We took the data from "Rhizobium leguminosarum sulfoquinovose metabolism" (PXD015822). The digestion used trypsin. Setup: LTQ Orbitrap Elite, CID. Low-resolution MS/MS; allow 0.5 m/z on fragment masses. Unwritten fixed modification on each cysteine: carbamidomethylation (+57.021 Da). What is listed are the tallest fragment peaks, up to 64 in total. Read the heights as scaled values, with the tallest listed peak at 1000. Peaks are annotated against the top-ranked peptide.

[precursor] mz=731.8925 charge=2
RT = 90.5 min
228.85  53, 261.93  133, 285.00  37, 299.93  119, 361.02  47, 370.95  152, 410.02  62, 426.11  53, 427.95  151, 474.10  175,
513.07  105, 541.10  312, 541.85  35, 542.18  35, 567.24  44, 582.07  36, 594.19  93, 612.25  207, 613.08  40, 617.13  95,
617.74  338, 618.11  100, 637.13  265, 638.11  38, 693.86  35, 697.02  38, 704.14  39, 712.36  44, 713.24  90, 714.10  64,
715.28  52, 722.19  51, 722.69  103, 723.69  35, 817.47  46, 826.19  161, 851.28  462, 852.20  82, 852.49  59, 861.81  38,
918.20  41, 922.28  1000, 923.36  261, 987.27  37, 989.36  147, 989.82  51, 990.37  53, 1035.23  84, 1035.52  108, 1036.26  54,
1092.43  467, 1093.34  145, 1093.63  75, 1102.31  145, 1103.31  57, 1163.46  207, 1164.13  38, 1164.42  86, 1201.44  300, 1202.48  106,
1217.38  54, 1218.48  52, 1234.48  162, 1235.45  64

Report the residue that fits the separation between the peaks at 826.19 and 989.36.
A difference of 163.17 is observed; it matches tyrosine (Y), residue mass 163.06.

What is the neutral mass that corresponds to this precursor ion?
Mass (neutral) 1461.770 Da, computed as (m/z − 1.00728) × 2.

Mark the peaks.
261.93 y2 +DK, 361.02 y3 +V, 474.10 y4 +L, 637.13 y5 +Y, 851.28 y7 +DV, 426.11 y7++, 922.28 y8 +A, 1035.52 y9 +I, 1092.43 y10 +G, 1163.46 y11 +A, 582.07 y11++, 1234.48 y12 +A, 617.74 y12++, 228.85 b2 +DI, 299.93 b3 +A, 370.95 b4 +A, 427.95 b5 +G, 541.10 b6 +I, 612.25 b7 +A, 826.19 b9 +DV, 989.36 b10 +Y, 1102.31 b11 +L, 1201.44 b12 +V, 1217.38 y12-NH3, 410.02 b5-H2O, 594.19 b7-H2O, 513.07 a6, 722.69 precursor-H2O++, 613.08 b7 isotope, 638.11 y5 isotope, 852.20 y7 isotope, 923.36 y8 isotope, 1093.34 y10 isotope, 1103.31 b11 isotope, 1202.48 b12 isotope, 1218.48 y12-NH3 isotope, 1235.45 y12 isotope

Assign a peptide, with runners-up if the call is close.
DIAAGIADVYLVDK [99%]

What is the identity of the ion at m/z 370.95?
At m/z 370.95: b4, corresponding to the first 4 residues (DIAA), charge 1+.

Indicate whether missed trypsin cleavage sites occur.
None.

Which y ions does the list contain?
y2, y3, y4, y5, y7, y8, y9, y10, y11 and y12.

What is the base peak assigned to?
Identity of m/z 922.28: y8 - the last 8 residues (ADVYLVDK), charge 1+.